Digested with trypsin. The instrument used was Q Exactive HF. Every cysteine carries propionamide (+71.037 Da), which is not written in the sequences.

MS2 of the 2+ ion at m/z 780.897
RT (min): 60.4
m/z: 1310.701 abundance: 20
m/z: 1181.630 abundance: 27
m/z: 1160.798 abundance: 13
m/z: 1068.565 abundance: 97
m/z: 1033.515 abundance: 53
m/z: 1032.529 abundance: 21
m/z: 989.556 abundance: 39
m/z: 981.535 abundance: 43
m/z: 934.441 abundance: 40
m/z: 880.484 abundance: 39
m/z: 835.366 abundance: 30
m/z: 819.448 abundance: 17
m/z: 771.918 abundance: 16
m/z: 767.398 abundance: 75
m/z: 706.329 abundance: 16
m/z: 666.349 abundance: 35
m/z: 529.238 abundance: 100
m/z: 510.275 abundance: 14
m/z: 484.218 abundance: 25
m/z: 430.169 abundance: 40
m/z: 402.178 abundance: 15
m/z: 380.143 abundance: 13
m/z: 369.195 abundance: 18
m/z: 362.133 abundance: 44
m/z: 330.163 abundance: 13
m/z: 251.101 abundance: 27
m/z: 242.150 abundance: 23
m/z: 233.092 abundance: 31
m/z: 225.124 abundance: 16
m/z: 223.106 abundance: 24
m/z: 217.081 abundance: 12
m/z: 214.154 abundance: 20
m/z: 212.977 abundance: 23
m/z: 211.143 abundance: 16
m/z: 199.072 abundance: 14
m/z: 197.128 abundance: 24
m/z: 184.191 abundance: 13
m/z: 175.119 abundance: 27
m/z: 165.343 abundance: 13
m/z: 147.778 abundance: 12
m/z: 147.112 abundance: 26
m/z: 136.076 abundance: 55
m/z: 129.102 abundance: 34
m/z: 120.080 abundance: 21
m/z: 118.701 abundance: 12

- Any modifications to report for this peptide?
  Nope.

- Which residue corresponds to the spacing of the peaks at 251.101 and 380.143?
  The two peaks differ by 129.042; this matches glutamate (E), residue mass 129.043.

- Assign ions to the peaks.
  136.08,Imm-Y
175.12,y1
199.07,int SE-H2O
217.08,int SE
223.11,a2
233.09,b2-H2O
251.10,b2
330.16,int SEL
362.13,b3-H2O
380.14,b3
666.35,y5
767.40,y6
880.48,y7
981.54,y8
1068.57,y9
1181.63,y10
1310.70,y11

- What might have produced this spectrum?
  YSELSTLTSQYIR (very high)

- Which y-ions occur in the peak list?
  y1, y5, y6, y7, y8, y9, y10 and y11.

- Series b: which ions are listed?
  b2 and b3.

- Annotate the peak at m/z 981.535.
  m/z 981.535: y8, the last 8 residues (TLTSQYIR), charge 1+.

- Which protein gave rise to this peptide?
  Plectin (PLEC, A0A3Q1MRS3), residues 1490 to 1502.